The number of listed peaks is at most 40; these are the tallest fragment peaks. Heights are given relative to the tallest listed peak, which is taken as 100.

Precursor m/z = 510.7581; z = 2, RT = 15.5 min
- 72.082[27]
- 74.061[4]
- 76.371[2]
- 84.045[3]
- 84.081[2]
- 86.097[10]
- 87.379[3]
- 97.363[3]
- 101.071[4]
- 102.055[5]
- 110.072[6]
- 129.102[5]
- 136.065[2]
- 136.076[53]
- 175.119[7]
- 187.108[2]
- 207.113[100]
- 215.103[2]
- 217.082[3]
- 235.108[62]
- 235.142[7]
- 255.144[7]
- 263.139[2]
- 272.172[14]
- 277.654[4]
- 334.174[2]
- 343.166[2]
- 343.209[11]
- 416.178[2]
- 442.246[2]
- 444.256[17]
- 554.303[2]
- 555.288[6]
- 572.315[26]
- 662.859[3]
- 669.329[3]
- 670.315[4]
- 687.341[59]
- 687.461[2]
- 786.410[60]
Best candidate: AYVDQTAPR
Match confidence: high
Chemical formula: C44H69N13O15; Monoisotopic mass: 1019.5036 Da; Error: -1.9 ppm; Bonds covered: 7 of 8; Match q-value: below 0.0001; Precursor neutral mass: 1019.502 Da; Residues the ladder does not order: A1-Y2
Peak annotations: 72.082 immonium V, 74.061 immonium T, 84.045 immonium Q-NH3, 101.071 immonium Q, 136.076 immonium Y, 175.119 y1, 187.108 int(VD-CO), 207.113 a2, 215.103 int(VD), 235.108 b2, 235.142 int(YV-CO), 255.144 y2-NH3, 263.139 int(YV), 272.172 y2, 277.654 y5-H2O++, 334.174 b3, 343.209 y3, 416.178 int(DQTA), 444.256 y4, 554.303 y5-H2O, 555.288 y5-NH3, 572.315 y5, 669.329 y6-H2O, 670.315 y6-NH3, 687.341 y6, 786.410 y7

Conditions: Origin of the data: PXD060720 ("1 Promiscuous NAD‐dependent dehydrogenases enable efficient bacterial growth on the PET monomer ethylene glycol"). The sample was prepared from Paracoccus denitrificans SD1. Sample details: material: cells. Proteins were cut into peptides with trypsin. Tandem mass spectra were obtained on Orbitrap Exploris 480 by means of HCD fragmentation.